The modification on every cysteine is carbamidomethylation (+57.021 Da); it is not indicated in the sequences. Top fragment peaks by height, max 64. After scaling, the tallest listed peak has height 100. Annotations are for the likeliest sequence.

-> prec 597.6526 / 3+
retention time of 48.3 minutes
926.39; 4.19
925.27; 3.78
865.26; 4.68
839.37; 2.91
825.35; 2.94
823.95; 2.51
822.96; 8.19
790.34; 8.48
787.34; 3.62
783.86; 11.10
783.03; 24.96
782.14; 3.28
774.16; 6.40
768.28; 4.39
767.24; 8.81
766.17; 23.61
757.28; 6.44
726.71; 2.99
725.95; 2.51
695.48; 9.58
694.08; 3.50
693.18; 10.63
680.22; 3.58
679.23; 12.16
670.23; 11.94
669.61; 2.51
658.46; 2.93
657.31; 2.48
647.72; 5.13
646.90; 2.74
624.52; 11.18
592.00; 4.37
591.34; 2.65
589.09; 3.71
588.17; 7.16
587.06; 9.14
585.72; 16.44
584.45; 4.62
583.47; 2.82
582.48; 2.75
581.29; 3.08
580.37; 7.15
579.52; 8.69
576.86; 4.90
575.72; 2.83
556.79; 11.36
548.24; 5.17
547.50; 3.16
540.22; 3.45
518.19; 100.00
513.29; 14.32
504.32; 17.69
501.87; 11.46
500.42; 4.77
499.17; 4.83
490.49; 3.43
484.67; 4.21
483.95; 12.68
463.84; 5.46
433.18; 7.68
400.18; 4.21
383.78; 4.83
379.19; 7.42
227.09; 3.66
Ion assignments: 679.23 [y6+] | 766.17 [y7+] | 865.26 [y8+] | 433.18 [y8++] | 483.95 [y9++] | 783.03 [y14++] | 227.09 [b2+] | 825.35 [b7+] | 926.39 [b8+] | 463.84 [b8++] | 513.29 [b9++] | 556.79 [b10++] | 822.96 [b15++] | 579.52 [b5-H2O+] | 504.32 [b9-H2O++] | 680.22 [y6+ isotope] | 767.24 [y7+ isotope]
Potential peptides:
1. LLLKEPMTVSSDQMAK | 99%
Mods: none; Elemental formula: C77H135N19O25S2; Theoretical neutral mass: 1789.9318 Da; Error: +2.3 ppm

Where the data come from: Proteins were cut into peptides with trypsin. These are CID spectra. The fragment scans are low resolution (about ±0.5 m/z).